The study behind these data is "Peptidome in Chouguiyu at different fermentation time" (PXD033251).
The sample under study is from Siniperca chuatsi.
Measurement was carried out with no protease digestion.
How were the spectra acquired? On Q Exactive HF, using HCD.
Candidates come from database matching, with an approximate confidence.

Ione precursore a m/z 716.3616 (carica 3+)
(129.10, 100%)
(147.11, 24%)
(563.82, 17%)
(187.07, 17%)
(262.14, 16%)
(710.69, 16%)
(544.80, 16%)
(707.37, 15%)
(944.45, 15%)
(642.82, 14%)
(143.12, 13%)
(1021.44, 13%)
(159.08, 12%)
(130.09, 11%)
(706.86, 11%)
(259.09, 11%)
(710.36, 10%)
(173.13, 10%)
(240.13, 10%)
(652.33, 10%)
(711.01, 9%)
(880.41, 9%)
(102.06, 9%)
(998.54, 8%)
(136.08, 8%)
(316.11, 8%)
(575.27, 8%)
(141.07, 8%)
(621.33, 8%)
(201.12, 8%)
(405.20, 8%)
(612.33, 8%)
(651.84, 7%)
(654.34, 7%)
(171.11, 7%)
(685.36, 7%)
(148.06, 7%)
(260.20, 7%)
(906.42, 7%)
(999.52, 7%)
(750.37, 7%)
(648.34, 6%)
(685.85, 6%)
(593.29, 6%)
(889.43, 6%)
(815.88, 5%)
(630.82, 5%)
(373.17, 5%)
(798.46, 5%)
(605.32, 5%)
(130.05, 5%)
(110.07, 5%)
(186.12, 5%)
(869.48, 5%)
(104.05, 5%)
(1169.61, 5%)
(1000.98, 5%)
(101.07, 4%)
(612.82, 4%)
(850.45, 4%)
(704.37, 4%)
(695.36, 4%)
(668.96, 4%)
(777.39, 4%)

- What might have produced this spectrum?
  {"GEVDRKLAEKDEEMEQIK": "99%"}

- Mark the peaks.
  y1+ +K 147.11, y2+ +I 260.20, y5+ +MEQ 648.34, y6+ +E 777.39, y7+ +E 906.42, y8+ +D 1021.44, y9++ +K 575.27, b2+ +GE 187.07, b6+ 685.36, b7+ +L 798.46, b8+ +A 869.48, b9+ +E 998.54, b10++ +K 563.82, b11++ +D 621.33, b12++ +E 685.85, b13++ +E 750.37, b14++ +M 815.88, b15++ +E 880.41, b16++ +Q 944.45, b17++ +I 1000.98, y1-H2O+ 129.10, y1-NH3+ 130.09, b11-H2O++ 612.33, b11-NH3++ 612.82, a2+ 159.08, p-H2O+++ 710.36, p-NH3+++ 710.69, int(EKD) 373.17, Q immonium 101.07, E immonium 102.06, M immonium 104.05

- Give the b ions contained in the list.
  b2, b6, b7, b8, b9, b10, b11, b12, b13, b14, b15, b16 and b17.

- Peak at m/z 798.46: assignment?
  Peak m/z 798.46 -> b7+: the first 7 residues (GEVDRKL), charge 1+.

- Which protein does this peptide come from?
  Fast skeletal muscle myosin heavy chain isoform 2 (G0YU49), residues 1573 to 1590 (other genes whose proteins hold it: 3).

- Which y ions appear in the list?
  y1, y2, y5, y6, y7, y8 and y9.